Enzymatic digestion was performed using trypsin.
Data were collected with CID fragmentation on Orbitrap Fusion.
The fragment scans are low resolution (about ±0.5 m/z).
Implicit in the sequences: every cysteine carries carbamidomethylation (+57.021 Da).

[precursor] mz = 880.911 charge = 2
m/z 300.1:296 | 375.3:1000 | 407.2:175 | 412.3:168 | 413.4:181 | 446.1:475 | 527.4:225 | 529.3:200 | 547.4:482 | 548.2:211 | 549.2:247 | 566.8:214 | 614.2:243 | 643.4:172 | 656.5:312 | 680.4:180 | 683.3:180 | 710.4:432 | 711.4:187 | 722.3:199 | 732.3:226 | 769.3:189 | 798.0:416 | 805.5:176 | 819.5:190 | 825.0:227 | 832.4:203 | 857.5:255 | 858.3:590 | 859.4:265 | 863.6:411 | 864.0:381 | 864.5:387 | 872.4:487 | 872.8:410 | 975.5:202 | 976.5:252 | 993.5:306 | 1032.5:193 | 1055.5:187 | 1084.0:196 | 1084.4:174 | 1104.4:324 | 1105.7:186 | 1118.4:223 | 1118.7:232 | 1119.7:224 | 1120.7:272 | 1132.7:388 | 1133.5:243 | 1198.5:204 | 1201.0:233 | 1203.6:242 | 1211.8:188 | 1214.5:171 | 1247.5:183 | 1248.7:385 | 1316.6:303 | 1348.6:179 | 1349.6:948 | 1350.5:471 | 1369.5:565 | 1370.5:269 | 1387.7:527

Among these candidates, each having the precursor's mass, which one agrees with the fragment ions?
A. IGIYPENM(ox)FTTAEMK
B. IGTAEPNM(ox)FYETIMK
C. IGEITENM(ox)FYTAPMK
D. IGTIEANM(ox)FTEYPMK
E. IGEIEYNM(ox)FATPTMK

C, that is, IGEITENM(ox)FYTAPMK.

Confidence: 99%
Fragment annotation: y(3) = 375.3; y(4) = 446.1; y(5) = 547.4; y(6) = 710.4; y(7) = 857.5; y(9) = 1118.7; y(10) = 1247.5; y(11) = 1348.6; b(3) = 300.1; b(4) = 413.4; b(6) = 643.4; b(10) = 1214.5; y(5)-H2O = 529.3; precursor-NH3^2+ = 872.8; y(6) iso1 = 711.4